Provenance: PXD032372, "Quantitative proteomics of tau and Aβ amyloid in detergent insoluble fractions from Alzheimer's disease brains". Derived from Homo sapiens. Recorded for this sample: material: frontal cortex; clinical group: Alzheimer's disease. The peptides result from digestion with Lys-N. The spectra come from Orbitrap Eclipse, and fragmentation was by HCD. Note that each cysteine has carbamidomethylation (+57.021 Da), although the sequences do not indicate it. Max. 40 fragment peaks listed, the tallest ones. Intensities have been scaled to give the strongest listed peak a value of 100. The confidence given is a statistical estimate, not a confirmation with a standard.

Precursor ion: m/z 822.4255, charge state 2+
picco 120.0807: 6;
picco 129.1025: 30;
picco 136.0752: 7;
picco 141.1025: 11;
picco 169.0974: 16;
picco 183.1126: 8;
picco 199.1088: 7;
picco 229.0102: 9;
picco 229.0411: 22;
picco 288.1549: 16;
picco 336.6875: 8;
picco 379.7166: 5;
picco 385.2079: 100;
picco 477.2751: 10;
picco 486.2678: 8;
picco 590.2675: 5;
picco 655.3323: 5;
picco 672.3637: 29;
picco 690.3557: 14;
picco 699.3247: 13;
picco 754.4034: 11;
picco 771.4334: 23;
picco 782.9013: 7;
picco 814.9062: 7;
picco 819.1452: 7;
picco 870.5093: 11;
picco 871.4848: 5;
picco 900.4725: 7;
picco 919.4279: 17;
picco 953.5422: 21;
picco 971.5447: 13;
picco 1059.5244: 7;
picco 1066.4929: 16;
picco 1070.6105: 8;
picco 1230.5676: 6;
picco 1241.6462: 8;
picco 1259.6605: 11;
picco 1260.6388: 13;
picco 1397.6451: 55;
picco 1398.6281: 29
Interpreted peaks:
385.2079,y4
288.1549,y3
1259.6605,b13
1241.6462,b13-H2O
183.1126,b2-NH3
900.4725,y9
1059.5244,b11
Rank 1: KADAASSLTVDVTPPTA, 0.90
PTMs: none
Calculated mass: 1642.8414 Da
Neutral mass: 1642.836 Da
Stretches of unproven order: K1-L8, T9-D11, V12-T13, P15-A17